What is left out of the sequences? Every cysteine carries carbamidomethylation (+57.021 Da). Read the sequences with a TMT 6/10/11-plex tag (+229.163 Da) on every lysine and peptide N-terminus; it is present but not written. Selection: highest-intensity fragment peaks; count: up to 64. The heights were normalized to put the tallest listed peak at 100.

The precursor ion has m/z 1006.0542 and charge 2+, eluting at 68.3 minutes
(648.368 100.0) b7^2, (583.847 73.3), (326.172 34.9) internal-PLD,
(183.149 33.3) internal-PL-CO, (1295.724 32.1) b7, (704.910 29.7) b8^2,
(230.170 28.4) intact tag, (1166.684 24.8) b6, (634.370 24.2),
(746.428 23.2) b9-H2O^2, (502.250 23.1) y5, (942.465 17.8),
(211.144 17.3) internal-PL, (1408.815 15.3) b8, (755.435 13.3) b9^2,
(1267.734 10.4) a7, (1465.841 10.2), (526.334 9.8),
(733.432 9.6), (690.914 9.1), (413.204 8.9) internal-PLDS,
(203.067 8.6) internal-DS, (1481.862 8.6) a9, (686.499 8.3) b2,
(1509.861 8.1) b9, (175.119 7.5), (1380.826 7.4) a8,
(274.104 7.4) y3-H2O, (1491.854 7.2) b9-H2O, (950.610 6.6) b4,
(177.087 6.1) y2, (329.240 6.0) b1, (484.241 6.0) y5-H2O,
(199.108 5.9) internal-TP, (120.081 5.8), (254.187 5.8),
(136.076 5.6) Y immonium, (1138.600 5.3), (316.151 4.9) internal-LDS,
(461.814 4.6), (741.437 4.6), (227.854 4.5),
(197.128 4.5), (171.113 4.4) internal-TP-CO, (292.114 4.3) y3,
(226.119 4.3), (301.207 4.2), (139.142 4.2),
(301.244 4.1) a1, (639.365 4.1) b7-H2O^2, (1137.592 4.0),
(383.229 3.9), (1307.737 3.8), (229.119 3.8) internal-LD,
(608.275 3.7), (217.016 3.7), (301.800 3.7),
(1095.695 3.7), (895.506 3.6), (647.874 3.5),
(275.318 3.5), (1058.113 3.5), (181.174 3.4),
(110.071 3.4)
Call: VKTYTDELTPLDSA (prob. 99%)
Modified residues: only the fixed ones; Molecular formula: C84[13C]8H149N17[15N]2O30; Bond coverage: 9 of 13; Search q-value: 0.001; Species: Drosophila melanogaster; Neutral mass: 2010.094 Da

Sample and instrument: The sample was taken from Drosophila melanogaster. Experimental condition: extract: iPOND streptavidin pull-down of EdU-labelled nascent chromatin; multiplexed conditions: EdU pulse and thymidine chase replicates. Proteins were subjected to digestion with trypsin. Spectra were acquired by HCD fragmentation.